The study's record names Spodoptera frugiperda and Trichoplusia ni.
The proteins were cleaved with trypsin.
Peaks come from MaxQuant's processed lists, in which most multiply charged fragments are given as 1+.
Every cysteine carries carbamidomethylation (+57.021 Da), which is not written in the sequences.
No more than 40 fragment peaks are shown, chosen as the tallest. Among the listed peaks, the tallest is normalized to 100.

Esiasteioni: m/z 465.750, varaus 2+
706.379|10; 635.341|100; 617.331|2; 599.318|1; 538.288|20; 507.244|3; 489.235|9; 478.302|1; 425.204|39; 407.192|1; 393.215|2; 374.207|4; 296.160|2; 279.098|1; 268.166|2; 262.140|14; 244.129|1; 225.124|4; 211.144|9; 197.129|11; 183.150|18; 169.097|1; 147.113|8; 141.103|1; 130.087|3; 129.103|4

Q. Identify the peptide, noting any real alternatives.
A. {"(-17.03)-QLAPIYDK": "very strong"}

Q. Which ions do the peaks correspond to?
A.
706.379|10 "y6"; 635.341|100 "y5"; 617.331|2 "y5-H2O"; 599.318|1 "?"; 538.288|20 "y4"; 507.244|3 "?"; 489.235|9 "PIYD internal"; 478.302|1 "?"; 425.204|39 "y3"; 407.192|1 "y3-H2O"; 393.215|2 "b4"; 374.207|4 "PIY internal"; 296.160|2 "b3"; 279.098|1 "YD internal"; 268.166|2 "a3"; 262.140|14 "y2"; 244.129|1 "y2-H2O"; 225.124|4 "b2"; 211.144|9 "PI internal"; 197.129|11 "a2"; 183.150|18 "PI-CO internal"; 169.097|1 "AP internal"; 147.113|8 "y1"; 141.103|1 "AP-CO internal"; 130.087|3 "y1-NH3"; 129.103|4 "y1-H2O"

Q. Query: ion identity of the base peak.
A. It is y5 at m/z 635.341: the last 5 residues (PIYDK), charge 1+.

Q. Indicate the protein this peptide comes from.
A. Protein disulfide-isomerase (SFRICE_018487, A0A2H1VU96, Spodoptera frugiperda), residues 400 to 407 (shared; other genes: 2).

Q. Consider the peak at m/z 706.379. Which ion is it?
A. That peak, m/z 706.379, is y6: the last 6 residues (APIYDK), charge 1+.

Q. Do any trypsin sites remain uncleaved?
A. Count: 0.